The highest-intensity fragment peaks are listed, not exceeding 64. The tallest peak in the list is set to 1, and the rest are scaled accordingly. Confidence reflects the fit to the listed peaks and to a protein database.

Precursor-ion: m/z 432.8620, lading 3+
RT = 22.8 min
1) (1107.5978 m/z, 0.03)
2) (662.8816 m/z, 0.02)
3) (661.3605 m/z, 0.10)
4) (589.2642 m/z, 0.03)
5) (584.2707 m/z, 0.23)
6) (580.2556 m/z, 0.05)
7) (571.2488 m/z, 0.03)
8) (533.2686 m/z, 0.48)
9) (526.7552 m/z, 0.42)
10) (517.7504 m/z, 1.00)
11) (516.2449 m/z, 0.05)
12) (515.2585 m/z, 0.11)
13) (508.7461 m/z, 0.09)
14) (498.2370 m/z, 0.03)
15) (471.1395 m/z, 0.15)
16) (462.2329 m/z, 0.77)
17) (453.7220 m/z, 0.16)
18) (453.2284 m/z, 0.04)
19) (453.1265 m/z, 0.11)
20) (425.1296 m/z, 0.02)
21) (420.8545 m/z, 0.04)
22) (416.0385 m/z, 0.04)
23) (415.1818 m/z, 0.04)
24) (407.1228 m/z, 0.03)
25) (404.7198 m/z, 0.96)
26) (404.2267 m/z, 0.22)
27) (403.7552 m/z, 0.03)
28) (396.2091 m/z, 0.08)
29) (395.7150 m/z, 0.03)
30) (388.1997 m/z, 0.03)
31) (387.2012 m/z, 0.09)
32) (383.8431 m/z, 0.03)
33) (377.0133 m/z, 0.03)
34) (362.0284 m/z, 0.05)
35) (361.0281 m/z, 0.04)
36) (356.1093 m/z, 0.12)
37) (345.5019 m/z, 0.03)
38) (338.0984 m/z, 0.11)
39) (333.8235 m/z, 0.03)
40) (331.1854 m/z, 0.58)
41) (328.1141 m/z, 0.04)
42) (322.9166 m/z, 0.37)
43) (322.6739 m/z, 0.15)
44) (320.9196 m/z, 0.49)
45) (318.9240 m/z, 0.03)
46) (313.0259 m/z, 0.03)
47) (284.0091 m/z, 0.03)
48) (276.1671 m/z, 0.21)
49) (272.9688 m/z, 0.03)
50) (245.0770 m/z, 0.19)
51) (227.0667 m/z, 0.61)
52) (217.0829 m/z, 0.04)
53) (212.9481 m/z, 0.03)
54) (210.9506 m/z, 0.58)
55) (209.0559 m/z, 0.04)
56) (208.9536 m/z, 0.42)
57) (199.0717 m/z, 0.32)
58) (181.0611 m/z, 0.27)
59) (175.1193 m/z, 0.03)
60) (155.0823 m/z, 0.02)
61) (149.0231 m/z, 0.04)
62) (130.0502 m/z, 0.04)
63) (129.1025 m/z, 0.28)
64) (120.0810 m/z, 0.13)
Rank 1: EDEDFKEQTR [0.99]
Mods: none
Precursor mass error: +0.9 ppm
Explained intensity: 63%
Bonds covered: 9 of 9
Precursor neutral mass: 1295.564 Da
Peak identities: imm(F) (120.0810), y1 (175.1193), a2 (217.0829), b2-H2O (227.0667), b2 (245.0770), y2 (276.1671), y5-NH3 2+ (322.6739), y5 2+ (331.1854), b3-H2O (356.1093), y3-NH3 (387.2012), y6-H2O 2+ (395.7150), y6-NH3 2+ (396.2091), y3 (404.2267), y6 2+ (404.7198), y7-H2O 2+ (453.2284), y7-NH3 2+ (453.7220), y7 2+ (462.2329), b4-H2O (471.1395), y4-H2O (515.2585), y4-NH3 (516.2449), y8-H2O 2+ (517.7504), y8 2+ (526.7552), y4 (533.2686), y9 2+ (584.2707), y5 (661.3605)

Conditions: Sample source (organism): Homo sapiens. MS/MS fragmentation: HCD.